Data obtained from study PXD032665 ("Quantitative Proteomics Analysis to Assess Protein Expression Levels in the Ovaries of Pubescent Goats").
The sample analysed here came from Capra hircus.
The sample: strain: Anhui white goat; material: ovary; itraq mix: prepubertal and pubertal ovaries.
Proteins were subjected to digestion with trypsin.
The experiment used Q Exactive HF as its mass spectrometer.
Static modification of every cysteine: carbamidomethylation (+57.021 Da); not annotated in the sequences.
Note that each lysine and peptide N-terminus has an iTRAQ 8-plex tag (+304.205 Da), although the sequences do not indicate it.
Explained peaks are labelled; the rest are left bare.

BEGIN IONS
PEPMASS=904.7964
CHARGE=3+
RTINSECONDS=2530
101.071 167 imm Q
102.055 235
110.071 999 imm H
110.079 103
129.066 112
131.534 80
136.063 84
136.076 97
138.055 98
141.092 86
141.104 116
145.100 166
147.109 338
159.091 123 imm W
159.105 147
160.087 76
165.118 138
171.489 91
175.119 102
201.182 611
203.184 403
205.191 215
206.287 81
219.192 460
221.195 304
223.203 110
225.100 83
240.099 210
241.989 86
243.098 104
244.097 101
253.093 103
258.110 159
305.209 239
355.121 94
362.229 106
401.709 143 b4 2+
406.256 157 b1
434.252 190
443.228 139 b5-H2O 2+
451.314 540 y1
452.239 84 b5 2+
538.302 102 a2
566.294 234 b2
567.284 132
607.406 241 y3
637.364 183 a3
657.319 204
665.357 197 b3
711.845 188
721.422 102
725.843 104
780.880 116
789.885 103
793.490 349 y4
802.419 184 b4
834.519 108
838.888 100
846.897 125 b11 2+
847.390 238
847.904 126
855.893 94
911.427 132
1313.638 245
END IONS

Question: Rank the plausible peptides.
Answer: TCVHTFFDHQDQVWGVK
Confidence in the match: confident

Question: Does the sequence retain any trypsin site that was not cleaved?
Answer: No site was missed.

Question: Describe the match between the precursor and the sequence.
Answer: We calculate m/z 904.7986, so the error is -2.4 ppm.

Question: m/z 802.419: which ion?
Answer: Peak at m/z 802.419, assigned b4: the first 4 residues (TCVH), charge 1+.

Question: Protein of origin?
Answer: Superkiller complex protein 8 (SKIC8, A0A452G9Z7), residues 265 to 281.